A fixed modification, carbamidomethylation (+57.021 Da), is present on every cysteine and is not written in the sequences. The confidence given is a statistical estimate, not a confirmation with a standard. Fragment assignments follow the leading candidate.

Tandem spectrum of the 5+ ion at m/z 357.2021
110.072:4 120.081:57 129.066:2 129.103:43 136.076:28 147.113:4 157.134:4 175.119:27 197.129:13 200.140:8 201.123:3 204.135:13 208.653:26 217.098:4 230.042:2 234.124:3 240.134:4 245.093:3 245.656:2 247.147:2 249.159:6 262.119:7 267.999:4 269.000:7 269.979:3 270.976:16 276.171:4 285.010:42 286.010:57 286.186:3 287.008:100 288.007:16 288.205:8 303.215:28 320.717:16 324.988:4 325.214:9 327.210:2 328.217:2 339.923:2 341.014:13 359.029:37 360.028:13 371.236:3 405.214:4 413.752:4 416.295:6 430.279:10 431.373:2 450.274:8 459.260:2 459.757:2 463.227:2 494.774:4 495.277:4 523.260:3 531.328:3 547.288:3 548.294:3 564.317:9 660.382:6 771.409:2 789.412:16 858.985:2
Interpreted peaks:
120.08,imm(F)
136.08,imm(Y)
175.12,y1
200.14,y3-NH3²⁺
208.65,y3²⁺
276.17,b2
286.19,y2-NH3
303.22,y2
405.21,b3
416.30,y3
459.26,y7²⁺
494.77,y8²⁺
495.28,y8²⁺ 13C
531.33,y4
771.41,y6-H2O
789.41,y6
ID: FKELYLAKEEDLKR
Posterior probability: 99%
PTMs: none
Formula: C82H132N20O24
Mass error: +1.0 ppm
Explained intensity: 30%
Bonds covered: 9 of 13
Protein match: Rab GTPase-binding effector protein 1 (RABEP1, Q15276)
Location: 46-59
Protein's organism: Homo sapiens

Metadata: Sample organism: Homo sapiens. Peptides were produced with trypsin as the protease. Ion dissociation was performed by HCD.